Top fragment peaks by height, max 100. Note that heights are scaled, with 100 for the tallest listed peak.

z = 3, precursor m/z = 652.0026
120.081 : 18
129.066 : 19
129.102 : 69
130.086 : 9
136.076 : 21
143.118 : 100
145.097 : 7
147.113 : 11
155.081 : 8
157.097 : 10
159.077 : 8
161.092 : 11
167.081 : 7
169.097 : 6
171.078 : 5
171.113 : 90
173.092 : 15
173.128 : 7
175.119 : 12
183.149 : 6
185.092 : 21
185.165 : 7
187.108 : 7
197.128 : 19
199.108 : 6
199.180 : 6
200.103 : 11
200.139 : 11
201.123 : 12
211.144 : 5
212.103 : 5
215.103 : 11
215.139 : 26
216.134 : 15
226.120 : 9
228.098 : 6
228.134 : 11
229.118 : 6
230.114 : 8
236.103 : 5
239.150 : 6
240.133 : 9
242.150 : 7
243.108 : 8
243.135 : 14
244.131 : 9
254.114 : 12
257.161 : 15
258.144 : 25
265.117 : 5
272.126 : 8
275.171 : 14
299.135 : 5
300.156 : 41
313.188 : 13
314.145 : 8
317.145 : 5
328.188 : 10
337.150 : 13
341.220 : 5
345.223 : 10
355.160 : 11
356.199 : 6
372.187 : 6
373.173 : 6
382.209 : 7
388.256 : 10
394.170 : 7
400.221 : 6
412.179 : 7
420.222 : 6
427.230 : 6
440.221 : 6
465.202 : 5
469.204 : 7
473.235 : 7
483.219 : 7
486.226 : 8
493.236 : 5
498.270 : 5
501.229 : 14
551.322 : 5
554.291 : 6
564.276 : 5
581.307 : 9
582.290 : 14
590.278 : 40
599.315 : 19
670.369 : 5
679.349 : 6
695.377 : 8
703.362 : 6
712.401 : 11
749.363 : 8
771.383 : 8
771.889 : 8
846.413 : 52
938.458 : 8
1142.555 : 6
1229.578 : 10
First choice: GLEIPSKSGFGNDTYIQK
Match confidence: 99%
Other possibilities: none found
Modifications: none
Monoisotopic mass: 1952.9844 Da
Backbone bonds with an ion: 10 of 17
Observed mass: 1952.986 Da
Order not shown by the fragments: G1-L2, P5-K7, G9-F10, G11-T14
Annotated peaks: 120.081 immonium F, 129.102 y1-H2O, 130.086 y1-NH3, 136.076 immonium Y, 143.118 a2, 147.113 y1, 171.113 b2, 257.161 y2-H2O, 258.144 y2-NH3, 275.171 y2, 300.156 b3, 313.188 int(PSK), 388.256 y3, 400.221 int(PSKS), 420.222 int(KSGF), 551.322 y4, 771.383 y14^2, 771.889 y14^2 iso1, 938.458 y8, 1142.555 y10, 1229.578 y11

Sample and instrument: The sample: organism: Alternaria alternata; material: resting conidia. Cleaved with trypsin. Which instrument? Q Exactive.